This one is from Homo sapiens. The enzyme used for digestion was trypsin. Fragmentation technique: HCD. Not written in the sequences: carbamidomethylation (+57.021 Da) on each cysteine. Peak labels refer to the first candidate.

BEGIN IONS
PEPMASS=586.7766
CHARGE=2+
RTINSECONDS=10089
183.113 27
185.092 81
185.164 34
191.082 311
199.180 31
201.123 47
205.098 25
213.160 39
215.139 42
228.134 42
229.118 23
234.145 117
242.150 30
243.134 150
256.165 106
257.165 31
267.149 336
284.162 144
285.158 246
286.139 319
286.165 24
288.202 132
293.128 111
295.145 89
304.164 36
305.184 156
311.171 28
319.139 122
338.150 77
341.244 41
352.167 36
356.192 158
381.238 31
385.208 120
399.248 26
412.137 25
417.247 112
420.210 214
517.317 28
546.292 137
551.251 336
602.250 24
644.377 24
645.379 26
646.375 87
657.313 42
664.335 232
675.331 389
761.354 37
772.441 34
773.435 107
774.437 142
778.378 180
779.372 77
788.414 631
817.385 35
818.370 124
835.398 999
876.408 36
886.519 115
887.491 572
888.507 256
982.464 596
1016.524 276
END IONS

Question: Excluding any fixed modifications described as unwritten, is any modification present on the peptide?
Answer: Yes, namely carbamylation on the N-terminus.

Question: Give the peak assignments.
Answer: y2 at 234.145, y3 at 305.184, y4 at 420.210, y5 at 551.251, y6 at 664.335, y7 at 778.378, y8 at 835.398, y9 at 982.464, b1 at 191.082, b2 at 338.150, y7-NH3 at 761.354, y8-H2O at 817.385, y8-NH3 at 818.370, internal GNL at 285.158, internal FGN at 319.139

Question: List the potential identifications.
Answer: (carb)-FFGNLMDASK
Est. probability: 99%

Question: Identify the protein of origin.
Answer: Phosphoglucomutase-1 (PGM1, P36871), residues 361 to 370.

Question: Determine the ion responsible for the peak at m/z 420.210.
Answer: Ion: y4. m/z: 420.210. Corresponds to the last 4 residues (DASK), charge 1+.